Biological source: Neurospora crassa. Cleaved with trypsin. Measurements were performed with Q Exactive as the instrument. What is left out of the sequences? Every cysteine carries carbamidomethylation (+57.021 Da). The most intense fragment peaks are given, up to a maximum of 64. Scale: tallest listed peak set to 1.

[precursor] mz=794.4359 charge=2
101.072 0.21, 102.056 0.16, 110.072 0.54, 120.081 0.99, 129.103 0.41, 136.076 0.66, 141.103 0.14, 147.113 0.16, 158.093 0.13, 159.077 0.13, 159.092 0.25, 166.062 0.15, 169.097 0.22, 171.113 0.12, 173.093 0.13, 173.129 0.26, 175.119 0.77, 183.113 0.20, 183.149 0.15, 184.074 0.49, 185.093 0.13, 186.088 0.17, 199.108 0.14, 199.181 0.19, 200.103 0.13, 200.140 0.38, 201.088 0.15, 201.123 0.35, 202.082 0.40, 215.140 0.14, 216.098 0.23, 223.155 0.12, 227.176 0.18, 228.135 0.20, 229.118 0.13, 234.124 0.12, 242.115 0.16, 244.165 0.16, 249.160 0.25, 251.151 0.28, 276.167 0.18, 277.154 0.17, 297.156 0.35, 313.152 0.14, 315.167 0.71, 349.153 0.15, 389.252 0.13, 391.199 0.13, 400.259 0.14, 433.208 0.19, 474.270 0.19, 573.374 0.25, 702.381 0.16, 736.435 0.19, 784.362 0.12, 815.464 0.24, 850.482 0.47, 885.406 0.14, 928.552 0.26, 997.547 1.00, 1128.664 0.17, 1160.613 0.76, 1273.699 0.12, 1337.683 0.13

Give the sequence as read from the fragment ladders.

The 2+ precursor at m/z 794.4359 corresponds to a neutral mass of 1586.857 Da.

y series, read from the C-terminus, beginning at water plus a proton (19.018):
y1 175.119: +156.101 = R
y2 276.167: +101.048 = T
y3 389.252: +113.085 = L/I
y5 573.374: +184.122 = possibly A + L/I
y6 736.435: +163.061 = Y
y7 850.482: +114.047 = N
y8 997.547: +147.065 = F
y9 1160.613: +163.066 = Y
y10 1273.699: +113.086 = L/I
Last y ion to whole peptide (MH+): 314.17 = possibly K + W

Stepping through the b ions from the N-terminus, beginning from a proton (1.007):
b2 201.123: +200.116 = possibly L/I + S, or T + V
b3 315.167: +114.044 = N

The steps fix [gap 200.116]NLYFNY[gap 184.122]LTR, where a mass stands for residues that they leave open. Leu and Ile weigh the same, so both are written L.

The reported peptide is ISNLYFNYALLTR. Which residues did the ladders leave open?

The gap of 200.116 is IS, calculated 200.116.
The gap of 184.122 is AL, calculated 184.121.
Calculated mass 1586.846 Da; observed 1586.857 Da.

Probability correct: 0.90
Annotation: imm(F) at 120.081, imm(Y) at 136.076, y1-NH3 at 158.093, a2 at 173.129, y1 at 175.119, b2-H2O at 183.113, SN-H2O internal at 184.074, LL-CO internal at 199.181, NL-CO internal at 200.140, b2 at 201.123, SN internal at 202.082, LT internal at 215.140, LL internal at 227.176, NL internal at 228.135, LY-CO internal at 249.160, y2 at 276.167, LY internal at 277.154, b3-H2O at 297.156, b3 at 315.167, NYA internal at 349.153, y3 at 389.252, NLY internal at 391.199, y5 at 573.374, y6 at 736.435, y7 at 850.482, y8 at 997.547, y9 at 1160.613, y10 at 1273.699